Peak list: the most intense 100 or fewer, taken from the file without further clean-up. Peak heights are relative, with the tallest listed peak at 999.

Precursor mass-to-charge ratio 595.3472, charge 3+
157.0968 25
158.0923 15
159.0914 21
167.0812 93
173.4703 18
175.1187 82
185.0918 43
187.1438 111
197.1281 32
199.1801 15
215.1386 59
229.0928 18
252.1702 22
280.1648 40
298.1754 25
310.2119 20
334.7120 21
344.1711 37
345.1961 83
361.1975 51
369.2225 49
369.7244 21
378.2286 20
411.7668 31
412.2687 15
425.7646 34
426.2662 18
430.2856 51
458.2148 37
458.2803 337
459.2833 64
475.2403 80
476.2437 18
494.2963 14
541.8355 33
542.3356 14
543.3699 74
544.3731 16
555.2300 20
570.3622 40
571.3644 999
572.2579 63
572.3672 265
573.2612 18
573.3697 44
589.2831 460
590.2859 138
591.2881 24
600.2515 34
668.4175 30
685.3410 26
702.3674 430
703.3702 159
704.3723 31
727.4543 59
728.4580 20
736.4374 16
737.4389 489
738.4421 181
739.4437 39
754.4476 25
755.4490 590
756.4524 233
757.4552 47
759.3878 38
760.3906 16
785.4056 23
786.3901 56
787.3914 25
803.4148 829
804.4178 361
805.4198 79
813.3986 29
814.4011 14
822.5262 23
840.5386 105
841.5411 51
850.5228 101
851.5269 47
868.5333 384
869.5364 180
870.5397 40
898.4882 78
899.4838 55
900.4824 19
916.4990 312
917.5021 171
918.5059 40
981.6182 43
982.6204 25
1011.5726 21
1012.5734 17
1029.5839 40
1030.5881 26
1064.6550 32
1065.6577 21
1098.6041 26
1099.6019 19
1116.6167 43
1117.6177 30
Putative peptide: (tmt)-DLLPSLLTLNNWR
Match confidence: confident, 99%
Other possibilities: none
Molecular formula: C79[13C]4H135N20[15N]O22
Mass error: +0.1 ppm
Explained intensity: 94%
Backbone bonds with an ion: 12 of 12
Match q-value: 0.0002
Source protein: Saccharopine dehydrogenase [NAD(+), L-lysine-forming] (CTHT_0060440, G0SF14)
Location: 354-366
Observed mass: 1783.020 Da
Residues the ladder does not order: none
Peaks accounted for: 157.10: internal PS-CO, 158.09: y1-NH3, 159.09: immonium W, 167.08: internal PS-H2O, 175.12: y1, 185.09: internal PS, 187.14: internal LT-CO, 197.13: internal LT-H2O, 215.14: internal LT, 229.09: internal NN, 280.16: internal LPS-H2O, 298.18: internal LPS, 344.17: y2-NH3, 345.20: b1, 361.20: y2, 430.29: a2, 458.21: y3-NH3, 458.28: b2, 459.28: b2 M+1, 475.24: y3, 476.24: y3 M+1, 543.37: a3, 544.37: a3 M+1, 571.36: b3, 572.26: y4-NH3, 572.37: b3 M+1, 573.26: y4-NH3 M+1, 573.37: b3 M+2, 589.28: y4, 590.29: y4 M+1, 591.29: y4 M+2, 668.42: b4, 685.34: y5-NH3, 702.37: y5, 703.37: y5 M+1, 704.37: y5 M+2, 727.45: a5, 728.46: a5 M+1, 737.44: b5-H2O, 738.44: b5-H2O M+1, 739.44: b5-H2O M+2, 755.45: b5, 756.45: b5 M+1, 757.46: b5 M+2, 785.41: y6-H2O, 786.39: y6-NH3, 787.39: y6-NH3 M+1, 803.41: y6, 804.42: y6 M+1, 805.42: y6 M+2, 840.54: a6, 841.54: a6 M+1, 850.52: b6-H2O, 851.53: b6-H2O M+1, 868.53: b6, 869.54: b6 M+1, 870.54: b6 M+2, 898.49: y7-H2O, 899.48: y7-H2O M+1, 900.48: y7-H2O M+2, 916.50: y7, 917.50: y7 M+1, 918.51: y7 M+2, 981.62: b7, 982.62: b7 M+1, 1011.57: y8-H2O, 1012.57: y8-H2O M+1, 1029.58: y8, 1030.59: y8 M+1, 1064.66: b8-H2O, 1065.66: b8-H2O M+1, 1098.60: y9-H2O, 1099.60: y9-H2O M+1, 1116.62: y9, 1117.62: y9 M+1

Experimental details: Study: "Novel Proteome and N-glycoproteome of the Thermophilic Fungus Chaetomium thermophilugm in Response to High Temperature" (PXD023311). Sampled organism(s): Thermochaetoides thermophila. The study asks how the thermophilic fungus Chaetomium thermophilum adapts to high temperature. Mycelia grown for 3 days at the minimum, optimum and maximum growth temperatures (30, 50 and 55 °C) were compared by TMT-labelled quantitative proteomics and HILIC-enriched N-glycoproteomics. The sample: strain: CGMCC 3.17990; material: mycelium; medium: CCM medium; time: 3 days growth; temperature: 30, 50 and 55 °C mixed in one TMT set; fraction: 15. Protease: trypsin. Which instrument and fragmentation? Q Exactive Plus and HCD.